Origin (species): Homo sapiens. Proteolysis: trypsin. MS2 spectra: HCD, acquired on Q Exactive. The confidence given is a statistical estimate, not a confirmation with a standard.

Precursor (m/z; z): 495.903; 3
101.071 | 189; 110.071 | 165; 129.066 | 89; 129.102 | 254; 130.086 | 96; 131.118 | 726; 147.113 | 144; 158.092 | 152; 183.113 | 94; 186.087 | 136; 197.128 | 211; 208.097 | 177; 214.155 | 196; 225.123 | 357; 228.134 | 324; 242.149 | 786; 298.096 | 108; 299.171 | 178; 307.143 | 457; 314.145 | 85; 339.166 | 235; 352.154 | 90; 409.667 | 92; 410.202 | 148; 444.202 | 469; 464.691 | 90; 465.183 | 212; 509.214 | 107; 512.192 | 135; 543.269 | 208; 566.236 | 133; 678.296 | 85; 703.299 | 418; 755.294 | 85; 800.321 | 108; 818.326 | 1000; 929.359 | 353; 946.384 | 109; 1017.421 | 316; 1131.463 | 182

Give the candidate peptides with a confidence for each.
LQINAQN[Deamidated]C[Carbamidomethyl]VHC[Carbamidomethyl]K
Certainty: very strong, 99%

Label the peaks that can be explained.
101.071 imm(Q), 110.071 imm(H), 129.102 y1-H2O, 130.086 y1-NH3, 147.113 y1, 158.092 internal NA-CO, 186.087 internal NA, 214.155 a2, 225.123 b2-NH3, 228.134 internal IN, 242.149 b2, 298.096 internal HC[Carbamidomethyl], 299.171 internal INA, 307.143 y2, 314.145 internal NAQ, 352.154 y5++, 409.667 y6++, 444.202 y3, 465.183 y7-NH3++, 509.214 y8++, 512.192 internal N[Deamidated]C[Carbamidomethyl]VH, 543.269 y4, 566.236 y9++, 678.296 y11-NH3++, 703.299 y5, 818.326 y6, 929.359 y7-NH3, 946.384 y7, 1017.421 y8, 1131.463 y9

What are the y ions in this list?
y1, y2, y3, y4, y5, y6, y7, y8 and y9.

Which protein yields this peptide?
Electron transfer flavoprotein-ubiquinone oxidoreductase, mitochondrial (ETFDH, Q16134), residues 579 to 590.